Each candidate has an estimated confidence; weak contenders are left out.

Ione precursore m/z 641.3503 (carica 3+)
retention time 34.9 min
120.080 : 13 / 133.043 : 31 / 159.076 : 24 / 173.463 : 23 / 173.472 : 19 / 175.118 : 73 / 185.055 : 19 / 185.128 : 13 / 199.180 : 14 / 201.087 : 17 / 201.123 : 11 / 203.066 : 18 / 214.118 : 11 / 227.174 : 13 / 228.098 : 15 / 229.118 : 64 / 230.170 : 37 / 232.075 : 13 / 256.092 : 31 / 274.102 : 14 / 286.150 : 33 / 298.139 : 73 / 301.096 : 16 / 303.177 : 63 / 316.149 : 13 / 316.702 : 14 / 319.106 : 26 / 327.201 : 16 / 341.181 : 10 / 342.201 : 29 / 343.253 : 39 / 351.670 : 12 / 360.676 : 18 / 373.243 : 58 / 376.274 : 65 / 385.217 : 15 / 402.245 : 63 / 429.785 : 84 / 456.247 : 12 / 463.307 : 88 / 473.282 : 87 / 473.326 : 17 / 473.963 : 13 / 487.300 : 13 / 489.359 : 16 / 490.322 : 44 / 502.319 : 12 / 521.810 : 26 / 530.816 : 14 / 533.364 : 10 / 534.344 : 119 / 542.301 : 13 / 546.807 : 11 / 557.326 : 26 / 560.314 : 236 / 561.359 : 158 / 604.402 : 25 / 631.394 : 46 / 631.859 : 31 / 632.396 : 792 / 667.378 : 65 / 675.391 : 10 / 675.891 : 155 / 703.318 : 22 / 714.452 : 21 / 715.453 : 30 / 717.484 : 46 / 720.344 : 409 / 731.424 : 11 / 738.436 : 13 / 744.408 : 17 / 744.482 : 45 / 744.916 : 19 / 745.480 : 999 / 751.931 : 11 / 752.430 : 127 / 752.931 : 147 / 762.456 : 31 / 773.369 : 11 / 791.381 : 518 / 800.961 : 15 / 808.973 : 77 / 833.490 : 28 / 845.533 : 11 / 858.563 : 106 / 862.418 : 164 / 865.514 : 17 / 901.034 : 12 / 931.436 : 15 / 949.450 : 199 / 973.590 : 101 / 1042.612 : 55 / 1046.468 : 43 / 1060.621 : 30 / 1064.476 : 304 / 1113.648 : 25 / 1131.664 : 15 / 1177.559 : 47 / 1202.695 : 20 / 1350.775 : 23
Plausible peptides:
* (tmt)-LFAALIDSAAC(cam)SAVQR - 0.99
Modifications: a TMT 6/10/11-plex tag on the N-terminus and carbamidomethylation on C11
Molecular formula: C81[13C]4H141N22[15N]O25S
Precursor error: -0.2 ppm
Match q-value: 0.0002
Taxon: Chaetomium thermophilum
Neutral mass: 1921.029 Da
Labelled peaks: 175.118 [y1]; 303.177 [y2]; 402.245 [y3]; 473.282 [y4]; 560.314 [y5]; 720.344 [y6]; 360.676 [y6++]; 791.381 [y7]; 862.418 [y8]; 949.450 [y9]; 1064.476 [y10]; 1177.559 [y11]; 343.253 [b1]; 490.322 [b2]; 561.359 [b3]; 632.396 [b4]; 745.480 [b5]; 858.563 [b6]; 973.590 [b7]; 1060.621 [b8]; 1131.664 [b9]; 1202.695 [b10]; 286.150 [y2-NH3]; 385.217 [y3-NH3]; 542.301 [y5-H2O]; 703.318 [y6-NH3]; 351.670 [y6-H2O++]; 773.369 [y7-H2O]; 931.436 [y9-H2O]; 1046.468 [y10-H2O]; 1042.612 [b8-H2O]; 1113.648 [b9-H2O]; 533.364 [a3]; 604.402 [a4]; 717.484 [a5]; 159.076 [int. SA]; 185.055 [int. DS-H2O]; 185.128 [int. AL]; 199.180 [int. LI-CO]; 201.123 [int. ID-CO]; 203.066 [int. DS]; 227.174 [int. LI]; 229.118 [int. ID]; 232.075 [int. AC(cam)]; 256.092 [int. DSA-H2O]; 274.102 [int. DSA]; 298.139 [int. IDS-H2O]; 301.096 [int. AC(cam)S-H2O]; 316.149 [int. IDS]; 319.106 [int. AC(cam)S]; 342.201 [int. LID]; 120.080 [immonium F]; 133.043 [immonium C(cam)]; 230.170 [cleaved tag]

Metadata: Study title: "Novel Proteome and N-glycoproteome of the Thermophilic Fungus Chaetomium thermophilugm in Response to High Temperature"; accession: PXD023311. Material from Thermochaetoides thermophila was analysed. Sample details: strain: CGMCC 3.17990; material: mycelium; medium: CCM medium; time: 3 days growth; temperature: 30, 50 and 55 °C mixed in one TMT set; fraction: 15. Digest: trypsin. Which instrument and fragmentation? Q Exactive Plus and HCD.